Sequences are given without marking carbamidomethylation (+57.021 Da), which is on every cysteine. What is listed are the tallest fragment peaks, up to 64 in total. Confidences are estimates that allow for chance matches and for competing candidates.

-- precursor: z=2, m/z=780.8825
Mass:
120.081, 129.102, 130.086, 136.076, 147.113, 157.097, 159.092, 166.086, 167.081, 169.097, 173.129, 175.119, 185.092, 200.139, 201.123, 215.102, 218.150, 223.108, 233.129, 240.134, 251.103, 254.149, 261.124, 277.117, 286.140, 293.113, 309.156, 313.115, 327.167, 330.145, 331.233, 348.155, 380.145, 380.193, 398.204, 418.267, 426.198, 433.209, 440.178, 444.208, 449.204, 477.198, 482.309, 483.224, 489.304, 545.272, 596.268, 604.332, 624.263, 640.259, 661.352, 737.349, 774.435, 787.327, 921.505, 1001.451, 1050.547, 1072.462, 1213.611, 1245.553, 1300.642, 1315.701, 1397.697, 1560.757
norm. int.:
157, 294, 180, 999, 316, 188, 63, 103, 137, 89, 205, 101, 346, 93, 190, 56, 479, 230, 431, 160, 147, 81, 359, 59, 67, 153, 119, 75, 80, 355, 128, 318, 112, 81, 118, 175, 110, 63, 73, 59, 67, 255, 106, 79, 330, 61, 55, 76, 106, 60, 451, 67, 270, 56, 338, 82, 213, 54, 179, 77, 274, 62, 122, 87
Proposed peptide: YPSYEFLGDASIAK - 99%
Modifications: none
Error: -0.2 ppm
Observed mass: 1559.750 Da
Residues whose order the peaks leave open: none
Peak assignments:
120.081: F immonium
129.102: y1-H2O
130.086: y1-NH3
136.076: Y immonium
147.113: y1
157.097: int. PS-CO
167.081: int. PS-H2O
185.092: int. PS
200.139: y2-H2O
201.123: y2-NH3
218.150: y2
223.108: int. SY-CO
233.129: a2
251.103: int. SY
261.124: b2
277.117: int. EF
286.140: int. LGD
293.113: int. YE
330.145: b3-H2O
331.233: y3
348.155: b3
380.145: int. SYE
418.267: y4
433.209: int. FLGD
440.178: int. YEF
477.198: int. PSYE
489.304: y5
604.332: y6
624.263: int. PSYEF
640.259: b5
661.352: y7
737.349: int. PSYEFL
774.435: y8
787.327: b6
921.505: y9
1050.547: y10
1072.462: b9
1213.611: y11
1300.642: y12
1397.697: y13
1560.757: precursor

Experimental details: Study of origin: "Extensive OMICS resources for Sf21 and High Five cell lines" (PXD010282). The study's record names Spodoptera frugiperda and Trichoplusia ni. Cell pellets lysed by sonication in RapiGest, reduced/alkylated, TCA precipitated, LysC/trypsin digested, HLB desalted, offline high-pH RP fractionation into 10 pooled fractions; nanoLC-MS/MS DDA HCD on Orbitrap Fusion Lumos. Recorded for this sample: strain: Sf21; material: cells; extract: tryptic peptides, high pH reversed-phase prefractionated; method: MaxQuant Andromeda peak list, HCD FTMS. The protease here was trypsin. Note that fragments of known charge are reported as if singly charged.